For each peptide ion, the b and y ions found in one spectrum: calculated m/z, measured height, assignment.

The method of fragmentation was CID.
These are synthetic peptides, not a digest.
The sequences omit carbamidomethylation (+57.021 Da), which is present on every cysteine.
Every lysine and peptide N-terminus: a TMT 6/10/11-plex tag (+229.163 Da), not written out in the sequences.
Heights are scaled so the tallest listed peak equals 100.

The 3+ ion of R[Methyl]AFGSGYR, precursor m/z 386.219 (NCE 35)
175.119 | 42 y1
198.106 | 3 y3^2
200.647 | 34 b1^2
236.166 | 13 b2^2
241.622 | 7 y4^2
270.132 | 3 y5^2
309.700 | 9 b3^2
338.182 | 18 y2
343.666 | 15 y6^2
379.185 | 9 y7^2
381.727 | 6 b5^2
395.204 | 38 y3
400.287 | 6 b1
410.237 | 84 b6^2
471.324 | 4 b2
482.236 | 40 y4
491.769 | 100 b7^2
539.257 | 71 y5
618.393 | 1 b3
675.414 | 2 b4
686.326 | 20 y6
757.363 | 10 y7
819.467 | 26 b6

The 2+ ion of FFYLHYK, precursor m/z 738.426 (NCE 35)
376.276 | 41 y1
377.239 | 38 b1
469.260 | 2 b5^2
476.776 | 1 y5^2
524.307 | 37 b2
539.339 | 85 y2
550.792 | 8 b6^2
676.398 | 100 y3
687.370 | 76 b3
789.482 | 46 y4
800.454 | 78 b4
937.513 | 52 b5
952.545 | 40 y5
1099.614 | 42 y6
1100.577 | 40 b6

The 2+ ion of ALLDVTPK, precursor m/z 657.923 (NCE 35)
301.207 | 21 b1
376.276 | 15 y1
414.291 | 33 b2
473.328 | 87 y2
507.823 | 4 y7^2
527.375 | 28 b3
574.376 | 24 y3
642.402 | 100 b4
673.445 | 59 y4
741.471 | 28 b5
788.472 | 28 y5
842.518 | 38 b6
901.556 | 24 y6
1014.640 | 15 y7

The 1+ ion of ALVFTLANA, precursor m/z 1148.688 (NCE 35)
414.291 | 12 b2
489.267 | 1 y5
513.360 | 26 b3
660.428 | 32 b4
761.476 | 53 b5
848.488 | 2 y8
874.560 | 52 b6
945.597 | 100 b7
1059.640 | 50 b8

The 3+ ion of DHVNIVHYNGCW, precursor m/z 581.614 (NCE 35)
205.097 | 11 y1
241.632 | 1 b2^2
291.166 | 3 b3^2
345.197 | 4 b1
348.187 | 18 b4^2
365.128 | 4 y2
404.729 | 10 b5^2
422.149 | 2 y3
454.264 | 5 b6^2
482.256 | 19 b2
522.793 | 7 b7^2
536.192 | 3 y4
604.325 | 8 b8^2
631.293 | 4 y10^2
661.346 | 11 b9^2
689.857 | 14 b10^2
695.367 | 1 b4
699.255 | 4 y5
699.822 | 3 y11^2
769.872 | 100 b11^2
808.451 | 2 b5
836.314 | 2 y6
907.520 | 5 b6
935.383 | 4 y7
1044.579 | 1 b7
1048.467 | 2 y8
1162.510 | 3 y9

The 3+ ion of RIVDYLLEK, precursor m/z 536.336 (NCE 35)
193.639 | 2 b1^2
250.181 | 1 b2^2
299.716 | 2 b3^2
309.705 | 1 y3^2
357.229 | 100 b4^2
376.276 | 15 y1
438.761 | 18 b5^2
495.303 | 21 b6^2
505.318 | 28 y2
551.845 | 15 b7^2
598.424 | 1 b3
616.366 | 14 b8^2
618.402 | 23 y3
713.451 | 3 b4
731.486 | 5 y4
876.514 | 5 b5
894.550 | 29 y5
989.598 | 5 b6

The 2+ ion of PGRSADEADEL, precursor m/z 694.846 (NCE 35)
407.224 | 36 b6^2
447.209 | 2 y4
471.746 | 11 b7^2
507.264 | 5 b8^2
540.346 | 2 b3
564.778 | 100 b9^2
576.251 | 3 y5
629.299 | 43 b10^2
813.442 | 7 b6
942.484 | 2 b7
1013.521 | 3 b8
1128.548 | 3 b9
1257.591 | 1 b10

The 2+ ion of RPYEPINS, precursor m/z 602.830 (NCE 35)
220.093 | 8 y2
333.177 | 2 y3
386.271 | 16 b1
388.219 | 38 b4^2
430.230 | 21 y4
436.745 | 34 b5^2
483.324 | 1 b2
493.287 | 47 b6^2
550.309 | 100 b7^2
559.272 | 41 y5
646.387 | 6 b3
775.430 | 44 b4
819.388 | 7 y7
872.483 | 2 b5
985.567 | 25 b6
1099.610 | 1 b7

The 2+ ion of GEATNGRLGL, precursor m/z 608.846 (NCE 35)
189.123 | 2 y2
287.192 | 9 b1
302.207 | 7 y3
416.234 | 48 b2
458.309 | 100 y4
487.271 | 26 b3
514.788 | 11 b8^2
515.330 | 15 y5
543.299 | 50 b9^2
588.319 | 30 b4
629.373 | 7 y6
702.362 | 26 b5
730.421 | 15 y7
759.383 | 15 b6
801.458 | 57 y8
930.500 | 11 y9

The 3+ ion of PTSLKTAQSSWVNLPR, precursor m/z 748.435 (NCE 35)
272.172 | 20 y2
385.256 | 8 y3
428.271 | 8 b2
479.759 | 12 y8^2
493.326 | 48 b5^2
499.299 | 20 y4
515.303 | 20 b3
543.850 | 44 b6^2
579.368 | 72 b7^2
598.367 | 20 y5
628.387 | 12 b4
629.831 | 20 y11^2
643.398 | 100 b8^2
686.914 | 44 b9^2
730.430 | 64 b10^2
784.446 | 28 y6
808.460 | 48 y12^2
823.469 | 44 b11^2
865.002 | 28 y13^2
871.478 | 36 y7
873.004 | 52 b12^2
908.518 | 32 y14^2
930.025 | 96 b13^2
958.510 | 76 y8
959.041 | 44 y15^2
985.645 | 12 b5
986.567 | 72 b14^2
1035.093 | 80 b15^2
1086.569 | 44 y9
1157.729 | 32 b7
1258.654 | 32 y11